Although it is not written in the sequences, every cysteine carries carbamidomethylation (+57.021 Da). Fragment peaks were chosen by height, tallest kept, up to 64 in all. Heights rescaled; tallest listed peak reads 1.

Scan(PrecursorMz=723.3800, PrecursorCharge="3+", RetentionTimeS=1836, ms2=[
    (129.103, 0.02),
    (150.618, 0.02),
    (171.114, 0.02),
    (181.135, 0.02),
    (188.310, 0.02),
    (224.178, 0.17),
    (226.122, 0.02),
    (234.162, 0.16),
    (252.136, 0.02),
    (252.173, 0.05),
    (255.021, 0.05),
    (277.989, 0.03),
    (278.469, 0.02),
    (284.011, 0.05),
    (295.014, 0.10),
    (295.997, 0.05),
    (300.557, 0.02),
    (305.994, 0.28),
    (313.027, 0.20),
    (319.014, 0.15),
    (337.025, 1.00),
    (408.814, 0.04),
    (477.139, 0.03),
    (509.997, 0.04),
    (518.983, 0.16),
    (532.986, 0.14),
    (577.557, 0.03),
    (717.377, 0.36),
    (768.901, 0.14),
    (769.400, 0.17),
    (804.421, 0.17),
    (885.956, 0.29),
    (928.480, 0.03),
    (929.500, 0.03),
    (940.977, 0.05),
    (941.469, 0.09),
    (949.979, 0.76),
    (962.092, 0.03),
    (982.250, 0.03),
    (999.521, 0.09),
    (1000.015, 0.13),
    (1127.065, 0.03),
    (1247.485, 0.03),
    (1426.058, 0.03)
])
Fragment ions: 768.901 = y14^2; 804.421 = y15^2; 885.956 = y16^2; 949.979 = y17^2; 999.521 = y18^2; 171.114 = b1; 940.977 = y17-18^2; 941.469 = y17-17^2; 252.173 = b2-18; 717.377 = parent-18^3; 252.136 = PGP internal; 769.400 = y14^2 M+1; 1000.015 = y18^2 M+1
Likeliest peptide: [Acetyl]-KVQYAPERPGPQPTAETTR [highly likely]
PTMs: acetylation on the N-terminus
Chemical formula: C94H150N28O31
Monoisotopic mass: 2167.1022 Da
Intensity explained: 44%
Backbone bonds with an ion: 5 of 18
Protein match: Beta-arrestin-1 (ARRB1, P49407)
Taxon: Homo sapiens
Residues whose order the peaks leave open: P6-R19

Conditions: Organism: Homo sapiens. Enzyme used for proteolysis: trypsin. The spectra were recorded with HCD fragmentation.